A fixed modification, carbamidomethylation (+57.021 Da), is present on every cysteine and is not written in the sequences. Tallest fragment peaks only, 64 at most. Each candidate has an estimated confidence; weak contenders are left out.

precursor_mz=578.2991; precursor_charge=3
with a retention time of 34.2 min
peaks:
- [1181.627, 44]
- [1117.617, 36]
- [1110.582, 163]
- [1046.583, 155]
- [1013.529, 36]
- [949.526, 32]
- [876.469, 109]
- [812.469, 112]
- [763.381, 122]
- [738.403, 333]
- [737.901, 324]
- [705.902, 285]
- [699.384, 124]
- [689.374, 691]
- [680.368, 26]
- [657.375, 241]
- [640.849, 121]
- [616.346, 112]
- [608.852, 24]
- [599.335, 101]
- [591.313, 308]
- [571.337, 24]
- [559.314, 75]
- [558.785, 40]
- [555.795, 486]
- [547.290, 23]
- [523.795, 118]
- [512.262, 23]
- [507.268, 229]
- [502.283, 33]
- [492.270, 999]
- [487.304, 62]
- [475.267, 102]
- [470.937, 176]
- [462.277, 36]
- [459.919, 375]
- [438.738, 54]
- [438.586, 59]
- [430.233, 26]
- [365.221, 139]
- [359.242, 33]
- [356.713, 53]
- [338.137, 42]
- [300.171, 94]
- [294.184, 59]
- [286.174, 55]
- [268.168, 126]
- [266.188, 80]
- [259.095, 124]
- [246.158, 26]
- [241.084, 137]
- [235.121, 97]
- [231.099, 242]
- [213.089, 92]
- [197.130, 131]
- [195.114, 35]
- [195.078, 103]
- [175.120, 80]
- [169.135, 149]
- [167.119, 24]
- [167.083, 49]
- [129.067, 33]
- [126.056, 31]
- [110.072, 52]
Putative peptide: EEPPVAPHLM(ox)EQLAR
Estimated probability: 99%
Chemical formula: C75H121N21O24S | Precursor error: +8.1 ppm | Intensity explained: 89% | Cleavages seen: 13 of 14 | Protein's organism: Homo sapiens | Residues the ladder does not order: none
Fragment assignments: [(110.07, "Imm-H"), (167.12, "int. PP-CO"), (169.14, "int. PV-CO"), (175.12, "y1"), (195.11, "int. PP"), (197.13, "int. PV"), (231.10, "a2"), (235.12, "int. PH"), (241.08, "b2-H2O"), (246.16, "y2"), (259.10, "b2"), (268.17, "int. PVA"), (294.18, "int. PPV"), (338.14, "b3-H2O"), (359.24, "y3"), (365.22, "int. PPVA"), (438.74, "y7^2"), (459.92, "y12^3"), (462.28, "int. PPVAP"), (475.27, "y8-CH4SO^2"), (487.30, "y4"), (492.27, "y13^3"), (502.28, "int. PVAPH"), (507.27, "y8^2"), (523.80, "y9-CH4SO^2"), (555.80, "y9^2"), (559.31, "y10-CH4SO^2"), (591.31, "y10^2"), (599.34, "int. PPVAPH"), (608.85, "y11-CH4SO^2"), (616.35, "y5"), (640.85, "y11^2"), (657.38, "y12-CH4SO^2"), (680.37, "y12-H2O^2"), (689.37, "y12^2"), (699.38, "y6-CH4SO"), (705.90, "y13-CH4SO^2"), (737.90, "y13^2"), (738.40, "y13^2 M+1"), (763.38, "y6"), (812.47, "y7-CH4SO"), (876.47, "y7"), (949.53, "y8-CH4SO"), (1013.53, "y8"), (1046.58, "y9-CH4SO"), (1110.58, "y9"), (1117.62, "y10-CH4SO"), (1181.63, "y10")]

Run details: The sample analysed here came from Homo sapiens. Proteins were subjected to digestion with trypsin. Spectra were acquired by HCD fragmentation.